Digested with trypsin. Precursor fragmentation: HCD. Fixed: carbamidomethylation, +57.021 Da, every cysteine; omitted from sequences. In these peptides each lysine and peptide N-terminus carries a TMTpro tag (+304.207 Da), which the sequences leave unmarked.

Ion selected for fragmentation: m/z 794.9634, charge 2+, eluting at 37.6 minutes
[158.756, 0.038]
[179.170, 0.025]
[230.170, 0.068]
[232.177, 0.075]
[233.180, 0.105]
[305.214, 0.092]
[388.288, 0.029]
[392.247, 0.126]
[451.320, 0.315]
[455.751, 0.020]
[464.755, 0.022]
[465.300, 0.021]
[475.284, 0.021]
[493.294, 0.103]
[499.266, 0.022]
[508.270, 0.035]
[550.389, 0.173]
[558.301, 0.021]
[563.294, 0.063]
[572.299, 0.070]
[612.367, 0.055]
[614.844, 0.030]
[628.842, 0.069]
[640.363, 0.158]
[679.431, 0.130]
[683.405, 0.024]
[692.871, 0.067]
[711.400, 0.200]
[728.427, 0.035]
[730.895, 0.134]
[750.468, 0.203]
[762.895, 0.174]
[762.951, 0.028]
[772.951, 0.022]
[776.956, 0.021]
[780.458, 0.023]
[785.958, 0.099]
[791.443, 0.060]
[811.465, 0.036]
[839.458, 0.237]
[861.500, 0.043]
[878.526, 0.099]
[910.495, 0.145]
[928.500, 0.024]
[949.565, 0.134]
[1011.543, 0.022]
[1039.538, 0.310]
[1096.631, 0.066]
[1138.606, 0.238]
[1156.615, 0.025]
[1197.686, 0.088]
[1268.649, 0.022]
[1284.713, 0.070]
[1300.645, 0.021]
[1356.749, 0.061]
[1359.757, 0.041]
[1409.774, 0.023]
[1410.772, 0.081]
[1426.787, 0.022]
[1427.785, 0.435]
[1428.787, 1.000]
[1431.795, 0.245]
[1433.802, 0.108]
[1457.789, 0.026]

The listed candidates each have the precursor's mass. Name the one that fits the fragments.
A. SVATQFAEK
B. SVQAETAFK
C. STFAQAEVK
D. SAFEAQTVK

Answer: C
Count the b and y ions that match: 5 for A, 4 for B, 17 for C and 6 for D.

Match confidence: 0.99
Annotated peaks: intact tag at 305.214, b1 at 392.247, y1 at 451.320, a2 at 465.300, y6^2 at 475.284, b2 at 493.294, y2 at 550.389, a3 at 612.367, b3 at 640.363, y3 at 679.431, a4 at 683.405, b4 at 711.400, y4 at 750.468, prec-H2O^2 at 785.958, a5 at 811.465, b5 at 839.458, y5-NH3 at 861.500, y5 at 878.526, b6 at 910.495, y6 at 949.565, a7 at 1011.543, b7 at 1039.538, y7 at 1096.631, b8 at 1138.606, y8 at 1197.686